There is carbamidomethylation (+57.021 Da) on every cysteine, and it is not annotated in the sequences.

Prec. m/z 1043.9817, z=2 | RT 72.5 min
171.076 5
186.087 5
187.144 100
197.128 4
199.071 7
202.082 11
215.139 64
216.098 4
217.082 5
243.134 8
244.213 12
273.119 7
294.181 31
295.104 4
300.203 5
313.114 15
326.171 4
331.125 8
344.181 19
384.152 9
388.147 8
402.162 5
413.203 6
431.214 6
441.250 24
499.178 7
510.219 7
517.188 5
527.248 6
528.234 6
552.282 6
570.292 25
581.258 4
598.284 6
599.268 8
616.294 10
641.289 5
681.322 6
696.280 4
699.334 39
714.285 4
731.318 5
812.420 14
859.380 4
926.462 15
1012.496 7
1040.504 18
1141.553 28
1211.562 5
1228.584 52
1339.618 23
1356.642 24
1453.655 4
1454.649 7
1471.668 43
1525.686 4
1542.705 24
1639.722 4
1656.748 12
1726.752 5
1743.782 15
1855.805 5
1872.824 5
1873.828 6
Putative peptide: TLESNADQSTNNIEEFFK
Conf.: near certain, 99%
Other contenders: none
Formula: C89H135N23O35
Calculated monoisotopic mass: 2085.9491 Da
Cleavages seen: 15 of 17
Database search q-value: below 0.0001
Species: Entamoeba histolytica
Order taken from the database: T1-L2, F17-K18
Assigned peaks: 186.087: int(NA), 187.144: a2, 197.128: b2-18, 199.071: int(ES-18), 202.082: int(SN), 215.139: b2, 216.098: int(QS), 217.082: int(ES), 243.134: int(LE), 273.119: int(SNA), 294.181: y2, 313.114: int(ESN-18), 326.171: b3-18, 331.125: int(ESN), 344.181: b3, 388.147: int(SNAD), 402.162: int(ESNA), 413.203: b4-18, 431.214: b4, 441.250: y3, 527.248: b5-18, 528.234: b5-17, 552.282: y4-18, 570.292: y4, 598.284: b6-18, 599.268: b6-17, 616.294: b6, 681.322: y5-18, 699.334: y5, 731.318: b7, 812.420: y6, 859.380: b8, 926.462: y7, 1040.504: y8, 1141.553: y9, 1211.562: y10-17, 1228.584: y10, 1339.618: y11-17, 1356.642: y11, 1453.655: y12-18, 1454.649: y12-17, 1471.668: y12, 1525.686: y13-17, 1542.705: y13, 1639.722: y14-17, 1656.748: y14, 1726.752: y15-17, 1743.782: y15, 1855.805: y16-17, 1872.824: y16, 1873.828: y16 isotope

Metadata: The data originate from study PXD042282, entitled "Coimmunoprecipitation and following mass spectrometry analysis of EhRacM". organism=Entamoeba histolytica HM-1:IMSS. Conditions of this sample: strain: HM-1:IMSS; material: trophozoites; genotype: empty vector (pEhEx-HA mock); treatment: DSP crosslinking; medium: BIS medium; extract: anti-HA co-immunoprecipitation eluate. Proteolysis was carried out with trypsin. The mass spectrometer used for acquisition was Orbitrap Fusion Lumos.